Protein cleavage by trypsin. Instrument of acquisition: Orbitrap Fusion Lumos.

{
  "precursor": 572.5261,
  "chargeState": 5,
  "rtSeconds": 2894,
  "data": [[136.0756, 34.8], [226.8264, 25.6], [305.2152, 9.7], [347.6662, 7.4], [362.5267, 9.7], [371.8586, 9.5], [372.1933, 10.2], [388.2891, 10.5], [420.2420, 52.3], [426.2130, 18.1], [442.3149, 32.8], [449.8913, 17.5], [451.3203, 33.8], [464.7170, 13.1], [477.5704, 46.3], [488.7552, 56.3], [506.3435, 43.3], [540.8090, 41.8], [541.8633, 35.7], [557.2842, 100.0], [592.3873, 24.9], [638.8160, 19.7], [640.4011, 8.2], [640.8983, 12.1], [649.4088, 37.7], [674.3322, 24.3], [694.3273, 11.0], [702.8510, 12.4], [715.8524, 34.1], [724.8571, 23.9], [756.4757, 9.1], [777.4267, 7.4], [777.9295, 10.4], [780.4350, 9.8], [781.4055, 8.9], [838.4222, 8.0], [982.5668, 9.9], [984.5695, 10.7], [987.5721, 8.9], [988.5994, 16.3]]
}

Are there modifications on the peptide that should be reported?
Yes, specifically a TMTpro tag on the N-terminus, a TMTpro tag on K16 and a TMTpro tag on K17.

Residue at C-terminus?
K, lysine.

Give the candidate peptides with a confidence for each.
[+304.2071]-DLRDGDHYATLNTAQK[+304.2071]K[+304.2071], very high

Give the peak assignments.
| m/z | ion |
|---|---|
| 136.0756 | Imm-Y |
| 305.2152 | whole tag |
| 371.8586 | b7^3 |
| 372.1933 | b7^3 isotope |
| 420.2420 | b1 |
| 426.2130 | b8^3 |
| 442.3149 | y2^2 |
| 449.8913 | b9^3 |
| 451.3203 | y1 |
| 488.7552 | b6^2 |
| 506.3435 | y3^2 |
| 541.8633 | y4^2 |
| 557.2842 | b7^2 |
| 592.3873 | y5^2 |
| 638.8160 | b8^2 |
| 640.4011 | y6-H2O^2 |
| 640.8983 | y6-NH3^2 |
| 649.4088 | y6^2 |
| 674.3322 | b9^2 |
| 715.8524 | b10-H2O^2 |
| 724.8571 | b10^2 |
| 756.4757 | y8^2 |
| 781.4055 | b11^2 |
| 838.4222 | b12^2 |

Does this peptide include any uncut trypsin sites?
The number of missed sites is 2: after R3 and K16.

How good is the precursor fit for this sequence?
Referenced to the computed m/z of 572.5246, the error is +2.6 ppm.